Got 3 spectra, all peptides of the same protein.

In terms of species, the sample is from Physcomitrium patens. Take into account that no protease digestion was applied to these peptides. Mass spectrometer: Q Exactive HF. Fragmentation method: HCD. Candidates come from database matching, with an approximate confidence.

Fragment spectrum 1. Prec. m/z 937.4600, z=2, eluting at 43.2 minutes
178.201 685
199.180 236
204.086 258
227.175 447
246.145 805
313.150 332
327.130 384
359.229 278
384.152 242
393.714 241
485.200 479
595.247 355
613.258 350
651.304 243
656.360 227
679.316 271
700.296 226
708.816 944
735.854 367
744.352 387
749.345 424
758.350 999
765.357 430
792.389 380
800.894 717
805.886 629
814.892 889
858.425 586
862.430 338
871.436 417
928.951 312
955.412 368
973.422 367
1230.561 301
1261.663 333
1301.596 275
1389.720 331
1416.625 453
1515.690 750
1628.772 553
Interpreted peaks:
246.145: y2 +LN
359.229: y3 +L
1261.663: y12
1389.720: y14 +GA
858.425: y18++
313.150: b4
485.200: b6 +GD
613.258: b8 +GA
700.296: b9 +S
973.422: b12 +TTA
1230.561: b14 +KE
1301.596: b15 +A
651.304: b15++
1416.625: b16 +D
708.816: b16++
1515.690: b17 +V
758.350: b17++
1628.772: b18 +L
814.892: b18++
871.436: b19++ +L
800.894: y17-H2O++
595.247: b8-H2O
955.412: b12-H2O
749.345: b17-H2O++
805.886: b18-H2O++
862.430: b19-H2O++
928.951: p-NH3++
199.180: LL-CO internal
227.175: LL internal
327.130: PGGD internal
384.152: PGGDG internal
Putative peptide: TGPGGDGASTTAKEADVLLN (0.99)

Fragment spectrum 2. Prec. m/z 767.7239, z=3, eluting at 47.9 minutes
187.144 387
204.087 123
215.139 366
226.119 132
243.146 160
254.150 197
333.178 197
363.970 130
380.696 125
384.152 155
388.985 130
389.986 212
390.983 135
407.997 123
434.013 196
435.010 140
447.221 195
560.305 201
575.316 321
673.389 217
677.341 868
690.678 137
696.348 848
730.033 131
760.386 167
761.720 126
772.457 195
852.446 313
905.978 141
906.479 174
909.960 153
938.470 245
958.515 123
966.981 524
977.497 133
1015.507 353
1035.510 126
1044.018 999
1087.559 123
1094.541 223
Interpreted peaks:
333.178: y3 +KAD
447.221: y4 +N
560.305: y5 +L
673.389: y6 +L
772.457: y7 +V
958.515: y9 +AD
1087.559: y10 +E
852.446: y17++
909.960: y18++ +D
938.470: y19++ +G
966.981: y20++ +G
1015.507: y21++ +P
677.341: y21+++
1044.018: y22++ +G
696.348: y22+++
1094.541: y23++ +T
730.033: y23+++
215.139: b2 +LT
1035.510: y22-NH3++
254.150: b3-H2O
187.144: a2
761.720: p-H2O+++
243.146: NK internal
384.152: PGGDG internal
Putative peptide: LTGPGGDGASTTAKEADVLLNKAD (0.99)

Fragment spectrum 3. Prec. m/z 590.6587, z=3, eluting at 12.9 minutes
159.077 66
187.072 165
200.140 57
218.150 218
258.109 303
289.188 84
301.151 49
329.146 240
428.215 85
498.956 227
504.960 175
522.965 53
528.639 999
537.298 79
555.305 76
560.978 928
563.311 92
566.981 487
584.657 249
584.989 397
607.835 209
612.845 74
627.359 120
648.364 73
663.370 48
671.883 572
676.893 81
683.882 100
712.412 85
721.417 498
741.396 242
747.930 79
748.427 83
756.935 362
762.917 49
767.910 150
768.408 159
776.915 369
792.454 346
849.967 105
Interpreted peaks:
218.150: y2 +KA
289.188: y3 +A
607.835: y11++
671.883: y12++ +K
721.417: y13++ +V
756.935: y14++ +A
504.960: y14+++
792.454: y15++ +A
528.639: y15+++
849.967: y16++ +D
566.981: y16+++
187.072: b2 +AD
258.109: b3 +A
329.146: b4 +A
428.215: b5 +V
741.396: b8 +KNA
776.915: b15++
200.140: y2-H2O
663.370: y12-NH3++
712.412: y13-H2O++
747.930: y14-H2O++
748.427: y14-NH3++
767.910: b15-H2O++
768.408: b15-NH3++
159.077: a2
301.151: a4
584.657: p-H2O+++
584.989: p-NH3+++
Putative peptide: ADAAVKNARDNLNKAKA (0.99)

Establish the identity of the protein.
Uncharacterized protein (LOC112272658, A0A2K1IX92).

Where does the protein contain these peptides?
LTGPGGDGASTTAKEADVLLNKAD (93-116), TGPGGDGASTTAKEADVLLN (94-113), ADAAVKNARDNLNKAKA (153-169).

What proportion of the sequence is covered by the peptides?
The peptides include 41 of the 278 residues of the protein (15%).